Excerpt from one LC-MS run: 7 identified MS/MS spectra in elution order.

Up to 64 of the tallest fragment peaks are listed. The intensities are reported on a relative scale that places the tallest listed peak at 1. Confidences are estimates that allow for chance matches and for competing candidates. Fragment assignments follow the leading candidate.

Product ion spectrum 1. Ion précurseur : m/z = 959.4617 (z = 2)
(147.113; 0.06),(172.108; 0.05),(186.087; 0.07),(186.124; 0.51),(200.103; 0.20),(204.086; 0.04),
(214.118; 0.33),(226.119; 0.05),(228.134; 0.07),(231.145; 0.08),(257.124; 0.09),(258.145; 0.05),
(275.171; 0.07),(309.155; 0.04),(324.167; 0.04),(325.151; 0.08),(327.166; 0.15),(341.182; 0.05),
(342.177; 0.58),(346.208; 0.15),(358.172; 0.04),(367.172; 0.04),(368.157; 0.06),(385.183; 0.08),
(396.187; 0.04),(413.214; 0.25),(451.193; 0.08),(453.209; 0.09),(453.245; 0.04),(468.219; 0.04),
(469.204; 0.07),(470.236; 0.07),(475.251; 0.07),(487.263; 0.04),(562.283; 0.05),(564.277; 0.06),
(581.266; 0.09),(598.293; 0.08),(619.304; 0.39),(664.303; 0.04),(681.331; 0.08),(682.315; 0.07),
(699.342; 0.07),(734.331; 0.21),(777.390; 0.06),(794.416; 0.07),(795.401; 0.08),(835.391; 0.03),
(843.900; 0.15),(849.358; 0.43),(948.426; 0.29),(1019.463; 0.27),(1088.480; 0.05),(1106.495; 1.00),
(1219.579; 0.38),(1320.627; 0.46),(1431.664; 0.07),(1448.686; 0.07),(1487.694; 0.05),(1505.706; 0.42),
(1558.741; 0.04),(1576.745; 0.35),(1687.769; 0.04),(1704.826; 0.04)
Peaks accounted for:
- y1, 147.11
- y2, 275.17
- y3, 346.21
- y4, 475.25
- y5, 562.28
- y6, 619.30
- y7, 734.33
- y8, 849.36
- y9, 948.43
- y10, 1019.46
- y11, 1106.50
- y12, 1219.58
- y13, 1320.63
- y14, 1448.69
- y15, 1505.71
- y16, 1576.75
- b2, 214.12
- b3, 342.18
- b4, 413.21
- b5, 470.24
- b6, 598.29
- b7, 699.34
- y2-NH3, 258.15
- y11-H2O, 1088.48
- y14-NH3, 1431.66
- y15-H2O, 1487.69
- y16-H2O, 1558.74
- y17-NH3, 1687.77
- y17-H2O 2+, 843.90
- b3-H2O, 324.17
- b3-NH3, 325.15
- b4-NH3, 396.19
- b5-NH3, 453.21
- b6-NH3, 581.27
- b7-H2O, 681.33
- b7-NH3, 682.32
- b8-H2O, 794.42
- b8-NH3, 795.40
- a2, 186.12
- int. QA-CO, 172.11
- int. GQ, 186.09
- int. QA, 200.10
- int. VQ, 228.13
- int. QAG, 257.12
- int. AGQT, 358.17
- int. QAGQ, 385.18
Candidates:
* NVQAGQTISAVDDGSEAQK 0.99
Calculated mass: 1916.9076 Da
Taxon: Porites lobata

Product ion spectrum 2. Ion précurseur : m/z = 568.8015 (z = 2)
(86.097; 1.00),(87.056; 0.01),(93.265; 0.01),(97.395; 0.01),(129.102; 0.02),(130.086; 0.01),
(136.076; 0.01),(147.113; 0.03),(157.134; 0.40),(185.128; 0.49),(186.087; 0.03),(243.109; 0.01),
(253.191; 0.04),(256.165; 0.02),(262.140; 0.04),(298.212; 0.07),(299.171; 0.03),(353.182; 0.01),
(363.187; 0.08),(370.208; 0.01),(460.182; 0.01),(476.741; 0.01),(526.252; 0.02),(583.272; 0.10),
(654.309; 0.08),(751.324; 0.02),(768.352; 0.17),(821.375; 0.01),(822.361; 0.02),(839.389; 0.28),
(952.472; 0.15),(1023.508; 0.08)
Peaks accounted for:
- y1, 147.11
- y2, 262.14
- y3, 363.19
- y4, 526.25
- y5, 583.27
- y6, 654.31
- y7, 768.35
- y8, 839.39
- y9, 952.47
- y9 2+, 476.74
- y10, 1023.51
- b2, 185.13
- b3, 298.21
- y1-H2O, 129.10
- y1-NH3, 130.09
- y7-NH3, 751.32
- y8-H2O, 821.38
- y8-NH3, 822.36
- a2, 157.13
- int. AN, 186.09
- int. NAG, 243.11
- int. AIA, 256.17
- int. IAN, 299.17
- int. AIAN, 370.21
- Imm-L/I, 86.10
- Imm-N, 87.06
- Imm-Y, 136.08
Candidates:
* IAIANAGYTDK 0.99
Calculated mass: 1135.5873 Da

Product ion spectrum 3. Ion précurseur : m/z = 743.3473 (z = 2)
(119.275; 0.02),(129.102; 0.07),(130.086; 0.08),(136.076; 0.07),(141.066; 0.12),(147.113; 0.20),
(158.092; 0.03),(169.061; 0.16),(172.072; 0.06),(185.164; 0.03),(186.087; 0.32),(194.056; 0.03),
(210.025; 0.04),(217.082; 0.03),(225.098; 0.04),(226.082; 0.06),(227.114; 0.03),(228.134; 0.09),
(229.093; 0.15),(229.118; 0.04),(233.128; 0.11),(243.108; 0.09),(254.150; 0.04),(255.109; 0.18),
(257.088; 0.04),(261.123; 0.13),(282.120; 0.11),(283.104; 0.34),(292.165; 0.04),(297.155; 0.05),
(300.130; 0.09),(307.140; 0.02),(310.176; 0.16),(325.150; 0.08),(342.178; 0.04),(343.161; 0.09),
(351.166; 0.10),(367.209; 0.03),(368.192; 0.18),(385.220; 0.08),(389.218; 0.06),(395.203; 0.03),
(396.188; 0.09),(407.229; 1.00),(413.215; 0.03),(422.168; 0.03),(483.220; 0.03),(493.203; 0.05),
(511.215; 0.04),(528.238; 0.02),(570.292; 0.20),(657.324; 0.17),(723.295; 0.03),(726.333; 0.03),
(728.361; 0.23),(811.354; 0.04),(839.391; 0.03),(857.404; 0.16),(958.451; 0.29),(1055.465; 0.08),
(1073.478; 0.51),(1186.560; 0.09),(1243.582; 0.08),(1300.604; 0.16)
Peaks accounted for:
- y1, 147.11
- y2, 310.18
- y3, 407.23
- y4, 570.29
- y5, 657.32
- y6, 728.36
- y7, 857.40
- y8, 958.45
- y9, 1073.48
- y10, 1186.56
- y11, 1243.58
- y12, 1300.60
- b2, 186.09
- b3, 243.11
- b4, 300.13
- b5, 413.22
- b6, 528.24
- y1-H2O, 129.10
- y1-NH3, 130.09
- y2-H2O, 292.17
- y3-H2O, 389.22
- y7-H2O, 839.39
- y9-H2O, 1055.47
- b2-NH3, 169.06
- b3-H2O, 225.10
- b3-NH3, 226.08
- b4-H2O, 282.12
- b4-NH3, 283.10
- b5-H2O, 395.20
- b5-NH3, 396.19
- b6-NH3, 511.22
- b9-H2O, 811.35
- a2, 158.09
- a5, 385.22
- int. NG, 172.07
- int. DT, 217.08
- int. GGL, 228.13
- int. NGG, 229.09
- int. LD, 229.12
- int. YP-CO, 233.13
- int. YP, 261.12
- int. NGGL, 342.18
- int. GGLD, 343.16
- Imm-Y, 136.08
Candidates:
* ANGGLDTEASYPYK 0.98
Calculated mass: 1484.6783 Da
Taxon: Porites lobata

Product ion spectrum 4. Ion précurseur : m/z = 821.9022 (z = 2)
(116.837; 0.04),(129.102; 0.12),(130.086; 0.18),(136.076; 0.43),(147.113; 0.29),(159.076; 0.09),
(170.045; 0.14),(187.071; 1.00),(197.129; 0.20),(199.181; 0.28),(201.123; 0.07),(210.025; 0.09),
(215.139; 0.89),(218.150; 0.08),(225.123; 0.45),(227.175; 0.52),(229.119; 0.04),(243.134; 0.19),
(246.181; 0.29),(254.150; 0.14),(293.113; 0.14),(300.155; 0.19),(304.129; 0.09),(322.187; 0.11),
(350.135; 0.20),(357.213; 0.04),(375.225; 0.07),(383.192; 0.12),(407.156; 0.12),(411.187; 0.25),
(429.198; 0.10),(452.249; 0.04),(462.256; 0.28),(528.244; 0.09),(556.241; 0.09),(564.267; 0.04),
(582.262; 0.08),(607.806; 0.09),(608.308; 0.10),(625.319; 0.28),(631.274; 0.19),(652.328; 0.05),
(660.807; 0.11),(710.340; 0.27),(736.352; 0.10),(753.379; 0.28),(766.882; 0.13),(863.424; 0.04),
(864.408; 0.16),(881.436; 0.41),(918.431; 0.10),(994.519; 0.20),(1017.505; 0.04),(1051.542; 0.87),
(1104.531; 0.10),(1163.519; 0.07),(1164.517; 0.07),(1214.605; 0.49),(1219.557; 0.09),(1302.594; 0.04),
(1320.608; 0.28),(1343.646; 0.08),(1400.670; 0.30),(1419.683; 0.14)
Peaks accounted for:
- y1, 147.11
- y2, 246.18
- y3, 375.23
- y4, 462.26
- y5, 625.32
- y6, 753.38
- y7, 881.44
- y8, 994.52
- y9, 1051.54
- y10, 1214.61
- y10 2+, 607.81
- y11, 1343.65
- y12, 1400.67
- b2, 243.13
- b3, 300.16
- b4, 429.20
- y1-H2O, 129.10
- y1-NH3, 130.09
- y3-H2O, 357.21
- y6-NH3, 736.35
- y7-H2O, 863.42
- y7-NH3, 864.41
- b2-H2O, 225.12
- b4-H2O, 411.19
- b6-H2O, 631.27
- b10-NH3, 1164.52
- a2, 215.14
- int. GE-CO, 159.08
- int. GE, 187.07
- int. EV-CO, 201.12
- int. EV, 229.12
- int. EY, 293.11
- int. GEY, 350.14
- int. GEYG, 407.16
- Imm-Y, 136.08
- y10 2+ isotope, 608.31
Candidates:
* ELGEYGLQQYSEVK 0.99
Calculated mass: 1641.7886 Da
Taxon: Porites lobata

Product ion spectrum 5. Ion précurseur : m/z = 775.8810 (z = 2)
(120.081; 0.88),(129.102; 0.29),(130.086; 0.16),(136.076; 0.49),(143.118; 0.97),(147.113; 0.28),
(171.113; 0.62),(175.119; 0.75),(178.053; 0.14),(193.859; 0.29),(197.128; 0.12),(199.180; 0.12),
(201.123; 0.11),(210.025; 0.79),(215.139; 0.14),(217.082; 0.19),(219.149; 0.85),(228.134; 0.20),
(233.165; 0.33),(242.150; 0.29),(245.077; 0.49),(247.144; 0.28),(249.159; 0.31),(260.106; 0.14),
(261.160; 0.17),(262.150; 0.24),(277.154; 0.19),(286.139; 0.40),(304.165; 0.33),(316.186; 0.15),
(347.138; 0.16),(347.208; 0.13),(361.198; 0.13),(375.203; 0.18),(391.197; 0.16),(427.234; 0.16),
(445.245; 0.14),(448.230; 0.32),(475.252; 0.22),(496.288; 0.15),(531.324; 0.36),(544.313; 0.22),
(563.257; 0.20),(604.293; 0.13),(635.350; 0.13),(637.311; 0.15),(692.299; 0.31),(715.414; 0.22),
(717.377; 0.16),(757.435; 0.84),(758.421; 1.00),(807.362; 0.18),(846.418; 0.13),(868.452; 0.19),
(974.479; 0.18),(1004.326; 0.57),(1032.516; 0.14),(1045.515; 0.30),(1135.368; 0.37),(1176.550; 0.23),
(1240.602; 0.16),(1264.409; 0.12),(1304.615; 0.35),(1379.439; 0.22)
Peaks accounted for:
- y1, 147.11
- y4, 475.25
- y5, 604.29
- y6, 717.38
- y7, 846.42
- y8, 974.48
- y9, 1045.52
- y10, 1176.55
- y12, 1304.62
- b2, 247.14
- b3, 304.17
- b4, 375.20
- y1-H2O, 129.10
- y1-NH3, 130.09
- a2, 219.15
- a4, 347.21
- int. VGA, 228.13
- int. GAM, 260.11
- Imm-F, 120.08
Candidates:
* FVGAMAQELEAQEK 0.99
Calculated mass: 1549.7446 Da
Taxon: Porites lobata

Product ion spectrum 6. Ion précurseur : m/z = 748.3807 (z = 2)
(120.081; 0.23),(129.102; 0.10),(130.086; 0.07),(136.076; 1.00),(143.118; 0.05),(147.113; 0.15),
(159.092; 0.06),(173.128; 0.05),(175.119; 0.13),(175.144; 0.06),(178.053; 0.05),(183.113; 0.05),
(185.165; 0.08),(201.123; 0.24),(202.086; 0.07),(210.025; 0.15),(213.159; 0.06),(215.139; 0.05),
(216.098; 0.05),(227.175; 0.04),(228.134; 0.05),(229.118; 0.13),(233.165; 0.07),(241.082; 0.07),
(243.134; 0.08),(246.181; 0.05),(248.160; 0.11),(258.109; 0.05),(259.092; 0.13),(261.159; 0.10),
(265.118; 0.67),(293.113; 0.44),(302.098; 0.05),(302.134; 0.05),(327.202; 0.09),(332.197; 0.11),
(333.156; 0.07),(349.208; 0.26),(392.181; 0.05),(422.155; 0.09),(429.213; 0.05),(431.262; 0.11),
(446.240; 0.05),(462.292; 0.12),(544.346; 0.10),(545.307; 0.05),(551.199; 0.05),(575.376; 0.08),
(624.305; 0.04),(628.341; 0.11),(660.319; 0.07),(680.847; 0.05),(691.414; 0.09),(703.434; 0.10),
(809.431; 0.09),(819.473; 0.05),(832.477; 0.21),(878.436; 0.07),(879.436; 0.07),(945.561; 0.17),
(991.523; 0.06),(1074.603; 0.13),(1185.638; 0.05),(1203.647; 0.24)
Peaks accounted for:
- y1, 147.11
- y2, 248.16
- y3, 349.21
- y4, 462.29
- y5, 575.38
- y6, 703.43
- y7, 832.48
- y8, 945.56
- y9, 1074.60
- y10, 1203.65
- b2, 293.11
- b3, 422.16
- b4, 551.20
- y1-H2O, 129.10
- y1-NH3, 130.09
- y10-H2O, 1185.64
- a2, 265.12
- int. LT, 215.14
- int. LL, 227.18
- int. EE-H2O, 241.08
- int. EL, 243.13
- int. EQ, 258.11
- int. EE, 259.09
- Imm-Y, 136.08
Candidates:
* YEEELEQLLTTK 0.99
Calculated mass: 1494.7454 Da
Taxon: Porites lobata

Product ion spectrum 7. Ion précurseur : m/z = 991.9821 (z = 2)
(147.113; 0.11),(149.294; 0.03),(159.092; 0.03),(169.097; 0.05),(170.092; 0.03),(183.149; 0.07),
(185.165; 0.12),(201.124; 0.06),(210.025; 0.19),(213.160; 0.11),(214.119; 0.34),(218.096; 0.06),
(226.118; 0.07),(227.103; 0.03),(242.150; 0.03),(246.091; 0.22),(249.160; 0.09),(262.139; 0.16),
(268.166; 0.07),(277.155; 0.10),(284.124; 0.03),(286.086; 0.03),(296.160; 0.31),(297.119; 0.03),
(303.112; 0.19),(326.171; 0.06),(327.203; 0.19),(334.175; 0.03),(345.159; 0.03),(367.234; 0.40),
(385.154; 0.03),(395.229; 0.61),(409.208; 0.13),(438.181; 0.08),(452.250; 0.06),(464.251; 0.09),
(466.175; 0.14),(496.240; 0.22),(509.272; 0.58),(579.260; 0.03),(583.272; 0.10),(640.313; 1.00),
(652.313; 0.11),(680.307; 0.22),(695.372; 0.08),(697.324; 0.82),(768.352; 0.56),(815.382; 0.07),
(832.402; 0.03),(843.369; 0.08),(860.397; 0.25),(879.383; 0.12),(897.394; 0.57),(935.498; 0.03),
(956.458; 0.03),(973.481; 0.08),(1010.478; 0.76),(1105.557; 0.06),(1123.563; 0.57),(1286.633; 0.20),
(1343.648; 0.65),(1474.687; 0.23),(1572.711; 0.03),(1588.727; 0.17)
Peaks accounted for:
- y1, 147.11
- y2, 262.14
- y3, 409.21
- y4, 496.24
- y5, 583.27
- y8, 768.35
- y9, 897.39
- y10, 1010.48
- y11, 1123.56
- y14, 1474.69
- y15, 1588.73
- b3, 296.16
- b4, 395.23
- b5, 509.27
- b6, 640.31
- b8, 860.40
- b9, 973.48
- b12, 1286.63
- y9-H2O, 879.38
- y11-H2O, 1105.56
- b7-NH3, 680.31
- b8-NH3, 843.37
- b9-NH3, 956.46
- a3, 268.17
- a4, 367.23
- a8, 832.40
- int. LV-CO, 185.17
- int. LV, 213.16
- int. VN, 214.12
- int. NM-CO, 218.10
- int. NM, 246.09
- int. YI-CO, 249.16
- int. YI, 277.16
- int. NMG, 303.11
- int. LVN, 327.20
- int. GYI, 334.18
- int. VNM, 345.16
- int. NMGY, 466.18
Candidates:
* [Gln->pyro-Glu]-QALVNMGYILEAGGSSFDK 0.99
Calculated mass: 1981.9455 Da
Taxon: Porites lobata

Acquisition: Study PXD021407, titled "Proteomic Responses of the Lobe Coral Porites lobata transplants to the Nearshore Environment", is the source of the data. Species sampled: Porites lobata. Coral host S9 fraction in 6 M urea, centrifuged to remove zooxanthellae; reduced, alkylated, trypsin-digested; nanoLC C18 (5-35% acetonitrile, 90 min) on Q Exactive, top-20 DDA, triplicate injections, QC every 5th injection. Experimental condition: material: coral fragment; extract: host S9 post-mitochondrial protein fraction, tryptic digest. Enzyme used for proteolysis: trypsin. Instrument = Q Exactive; fragmentation = HCD.